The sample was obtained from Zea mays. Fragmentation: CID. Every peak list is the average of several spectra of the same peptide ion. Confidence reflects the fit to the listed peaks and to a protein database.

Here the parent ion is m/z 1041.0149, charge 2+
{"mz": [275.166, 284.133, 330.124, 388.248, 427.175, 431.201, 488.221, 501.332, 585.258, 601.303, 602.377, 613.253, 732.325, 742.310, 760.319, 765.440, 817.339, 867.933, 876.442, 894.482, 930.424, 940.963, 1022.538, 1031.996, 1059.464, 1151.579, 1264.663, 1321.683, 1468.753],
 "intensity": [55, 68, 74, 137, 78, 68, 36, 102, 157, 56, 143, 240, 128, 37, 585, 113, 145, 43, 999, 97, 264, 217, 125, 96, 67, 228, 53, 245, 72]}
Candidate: AEEPWFGIEQEYTLLQK
How sure: firm, 99%
Mods: none
Chemical formula: C97H141N21O30
Matched intensity: 100%
Backbone bonds with an ion: 14 of 16
Protein match: Glutamine synthetase root isozyme 2 (GLN2, P38560)
Protein's organism: Zea mays
Assigned peaks:
y2	275.166
y3	388.248
y4	501.332
y5	602.377
y6	765.440
y7	894.482
y8	1022.538
y9	1151.579
y10	1264.663
y11	1321.683
y12	1468.753
y14++	876.442
y15++	940.963
b3	330.124
b4	427.175
b5	613.253
b6	760.319
b7	817.339
b8	930.424
b9	1059.464
y14-NH3++	867.933
b6-H2O	742.310
a5	585.258
a6	732.325
precursor-H2O++	1031.996
PW internal	284.133
PWF internal	431.201
PWFG internal	488.221
PWFGI internal	601.303